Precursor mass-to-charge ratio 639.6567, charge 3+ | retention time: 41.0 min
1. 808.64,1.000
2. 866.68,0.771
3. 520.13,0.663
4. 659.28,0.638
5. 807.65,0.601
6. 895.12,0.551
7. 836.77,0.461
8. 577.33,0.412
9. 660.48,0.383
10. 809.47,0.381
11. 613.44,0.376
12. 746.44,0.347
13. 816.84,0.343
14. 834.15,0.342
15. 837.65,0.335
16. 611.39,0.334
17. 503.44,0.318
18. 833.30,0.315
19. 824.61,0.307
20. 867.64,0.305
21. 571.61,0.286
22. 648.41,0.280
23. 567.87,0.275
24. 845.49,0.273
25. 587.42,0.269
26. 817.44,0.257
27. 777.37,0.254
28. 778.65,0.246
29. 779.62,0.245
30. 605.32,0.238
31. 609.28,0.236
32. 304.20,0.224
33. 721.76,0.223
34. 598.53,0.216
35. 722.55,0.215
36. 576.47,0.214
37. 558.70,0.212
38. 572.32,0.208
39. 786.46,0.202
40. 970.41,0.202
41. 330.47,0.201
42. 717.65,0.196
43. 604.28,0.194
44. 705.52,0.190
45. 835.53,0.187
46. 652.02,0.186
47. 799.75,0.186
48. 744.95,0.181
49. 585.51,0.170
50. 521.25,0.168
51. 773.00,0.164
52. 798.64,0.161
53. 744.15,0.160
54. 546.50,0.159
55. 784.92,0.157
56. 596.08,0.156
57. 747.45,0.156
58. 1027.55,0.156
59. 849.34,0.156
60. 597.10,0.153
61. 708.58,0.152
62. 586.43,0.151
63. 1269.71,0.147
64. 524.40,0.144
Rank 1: KVQQIE(cam)EDLEKSEER - speculative, 25%; KVQQIEE(cam)DLEKSEER - speculative, 20%; KVQQIEEDLE(cam)KSEER - speculative, 15%; KVQQIEED(cam)LEKSEER - speculative, 10%
Matched peaks (best match): {"y2": 304.20, "y8++": 503.44, "y4": 520.13, "y4 iso1": 521.25, "y9++": 567.87, "y5": 648.41, "y11++": 717.65, "y6": 777.37, "b13-H2O++": 798.64, "b13++": 807.65, "y13++": 845.49, "y14++": 895.12, "b8": 1027.55, "b10": 1269.71}

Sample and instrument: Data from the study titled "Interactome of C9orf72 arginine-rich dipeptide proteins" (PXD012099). The sample was taken from Drosophila melanogaster. Recorded for this sample: material: brain (adult neurons); genotype: elavGS-driven polyPR (90-100 repeats) with GSTAP tag; treatment: bait: polyPR; extract: tandem affinity purification (GSTAP). enzyme=trypsin. Instrument used: LTQ Orbitrap Velos. Fragmentation used: CID. The fragment scans are low resolution (about ±0.5 m/z).